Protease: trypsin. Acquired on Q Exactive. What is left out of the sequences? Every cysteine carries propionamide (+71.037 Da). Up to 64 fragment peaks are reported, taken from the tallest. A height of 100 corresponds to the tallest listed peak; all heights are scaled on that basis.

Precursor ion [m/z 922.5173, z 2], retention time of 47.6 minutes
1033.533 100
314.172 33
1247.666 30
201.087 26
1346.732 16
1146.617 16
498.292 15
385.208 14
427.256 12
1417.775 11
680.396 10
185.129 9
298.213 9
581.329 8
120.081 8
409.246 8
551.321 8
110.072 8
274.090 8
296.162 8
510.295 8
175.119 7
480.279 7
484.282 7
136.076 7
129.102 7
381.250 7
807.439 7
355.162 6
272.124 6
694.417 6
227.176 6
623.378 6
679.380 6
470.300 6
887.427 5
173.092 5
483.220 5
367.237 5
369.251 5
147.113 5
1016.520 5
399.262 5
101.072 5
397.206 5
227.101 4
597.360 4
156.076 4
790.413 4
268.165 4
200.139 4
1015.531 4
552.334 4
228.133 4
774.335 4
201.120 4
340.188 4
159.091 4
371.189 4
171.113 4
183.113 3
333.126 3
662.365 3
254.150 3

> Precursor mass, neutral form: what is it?
First m/z − 1.00728, then × 2: 1843.020 Da.

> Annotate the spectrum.
  101.072 Imm-Q
  120.081 Imm-F
  129.102 y1-18
  147.113 y1
  171.113 internal-AV
  173.092 a2
  185.129 internal-AL
  201.087 b2
  227.101 internal-PE
  227.176 internal-LL
  296.162 b3-18
  298.213 internal-ALL
  314.172 b3
  340.188 internal-IPE
  355.162 internal-PEQ
  369.251 internal-ALLA
  399.262 a4
  409.246 b4-18
  427.256 b4
  470.300 a5
  480.279 b5-18
  483.220 internal-PEQQ
  498.292 b5
  551.321 y5
  597.360 b6
  679.380 y6
  680.396 b7-18
  790.413 y7-17
  807.439 y7
  1015.531 y9-18
  1033.533 y9
  1146.617 y10
  1247.666 y11
  1346.732 y12
  1417.775 y13

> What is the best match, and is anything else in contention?
EALLAVTIPEQQGSFLK
Match probability: 0.99
Not ruled out: nothing close

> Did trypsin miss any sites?
It has none.

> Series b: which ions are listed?
b2, b3, b4, b5 and b6.